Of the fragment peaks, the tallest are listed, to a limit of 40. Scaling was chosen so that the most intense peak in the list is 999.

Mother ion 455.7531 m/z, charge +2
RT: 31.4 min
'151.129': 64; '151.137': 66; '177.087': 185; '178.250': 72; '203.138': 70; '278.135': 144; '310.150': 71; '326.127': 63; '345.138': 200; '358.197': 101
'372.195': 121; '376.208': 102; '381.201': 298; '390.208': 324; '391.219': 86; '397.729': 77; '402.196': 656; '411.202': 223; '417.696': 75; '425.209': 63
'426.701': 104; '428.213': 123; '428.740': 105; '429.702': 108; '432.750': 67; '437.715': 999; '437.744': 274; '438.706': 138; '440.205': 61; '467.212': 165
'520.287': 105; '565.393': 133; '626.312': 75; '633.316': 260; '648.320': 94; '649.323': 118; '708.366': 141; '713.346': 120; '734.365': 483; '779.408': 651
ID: TRVYSTAL (probable, 85%)
Error: -0.4 ppm | Matched intensity: 23% | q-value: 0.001 | Protein: Myb-binding protein 1A (MYBBP1A, Q9BQG0) | Protein positions: 975-982 | Precursor neutral mass: 909.492 Da | Order taken from the database: T1-Y4, S5-T6
Fragment annotation:
'151.129': 64 (none); '151.137': 66 (none); '177.087': 185 (none); '178.250': 72 (none); '203.138': 70 (y2+); '278.135': 144 (none); '310.150': 71 (none); '326.127': 63 (none); '345.138': 200 (none); '358.197': 101 (none)
'372.195': 121 (none); '376.208': 102 (none); '381.201': 298 (b7-H2O++); '390.208': 324 (b7++); '391.219': 86 (y4+); '397.729': 77 (none); '402.196': 656 (none); '411.202': 223 (none); '417.696': 75 (none); '425.209': 63 (none)
'426.701': 104 (none); '428.213': 123 (none); '428.740': 105 (none); '429.702': 108 (none); '432.750': 67 (none); '437.715': 999 (none); '437.744': 274 (none); '438.706': 138 (none); '440.205': 61 (none); '467.212': 165 (none)
'520.287': 105 (b4+); '565.393': 133 (none); '626.312': 75 (none); '633.316': 260 (none); '648.320': 94 (none); '649.323': 118 (none); '708.366': 141 (b6+); '713.346': 120 (none); '734.365': 483 (none); '779.408': 651 (b7+)
Likely also present: GHMPPLTSA/2 at m/z 455.73, with y2+ 177.087, y3+ 278.135, b3+ 326.127, b6+ 633.316, b7+ 734.365

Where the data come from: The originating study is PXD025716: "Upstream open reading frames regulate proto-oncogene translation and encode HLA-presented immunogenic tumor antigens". The sample was sourced from Homo sapiens. Conditions of this sample: material: CD34-enriched hematopoietic progenitor cells from mobilized blood; clinical group: benign (no hematological malignancy); extract: HLA class I peptides (W6/32 immunoaffinity); method: nano-LC-MS/MS, Orbitrap Fusion Lumos, CID, positive. A protease was not used on the sample before the peptides were measured. Fragmentation was done with CID.